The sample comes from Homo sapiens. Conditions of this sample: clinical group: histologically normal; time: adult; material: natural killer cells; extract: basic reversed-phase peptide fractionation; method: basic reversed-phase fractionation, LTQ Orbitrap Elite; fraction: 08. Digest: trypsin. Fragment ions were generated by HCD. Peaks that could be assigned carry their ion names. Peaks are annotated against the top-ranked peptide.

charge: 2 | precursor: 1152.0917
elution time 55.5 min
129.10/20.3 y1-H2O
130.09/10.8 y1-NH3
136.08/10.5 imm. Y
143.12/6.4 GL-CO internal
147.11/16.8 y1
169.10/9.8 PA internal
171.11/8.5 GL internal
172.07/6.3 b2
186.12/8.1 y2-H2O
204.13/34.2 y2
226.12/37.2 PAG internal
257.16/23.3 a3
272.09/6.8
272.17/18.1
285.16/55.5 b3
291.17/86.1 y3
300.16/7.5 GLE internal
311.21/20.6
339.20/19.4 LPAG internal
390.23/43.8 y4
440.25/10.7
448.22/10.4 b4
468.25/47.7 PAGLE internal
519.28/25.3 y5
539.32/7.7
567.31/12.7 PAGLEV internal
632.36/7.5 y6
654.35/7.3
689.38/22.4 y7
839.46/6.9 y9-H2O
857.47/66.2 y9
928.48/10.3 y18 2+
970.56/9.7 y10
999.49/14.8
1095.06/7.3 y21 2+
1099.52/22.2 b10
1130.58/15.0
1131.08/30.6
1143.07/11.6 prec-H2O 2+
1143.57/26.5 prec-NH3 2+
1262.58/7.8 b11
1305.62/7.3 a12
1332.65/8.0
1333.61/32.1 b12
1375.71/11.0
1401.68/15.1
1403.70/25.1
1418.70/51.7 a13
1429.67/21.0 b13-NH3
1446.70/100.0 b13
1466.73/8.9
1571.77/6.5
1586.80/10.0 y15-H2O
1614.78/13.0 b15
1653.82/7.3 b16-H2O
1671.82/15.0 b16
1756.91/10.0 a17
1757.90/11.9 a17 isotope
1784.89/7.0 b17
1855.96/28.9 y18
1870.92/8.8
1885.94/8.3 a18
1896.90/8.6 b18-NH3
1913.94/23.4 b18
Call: [Carbamyl]-AGLYPGPREDYALPAGLEVSGK
Confidence: 0.99
Chemical formula: C103H159N27O33; Monoisotopic mass: 2302.1594 Da; Mass error: +4.1 ppm; Taxon: Homo sapiens; Measured neutral mass: 2302.169 Da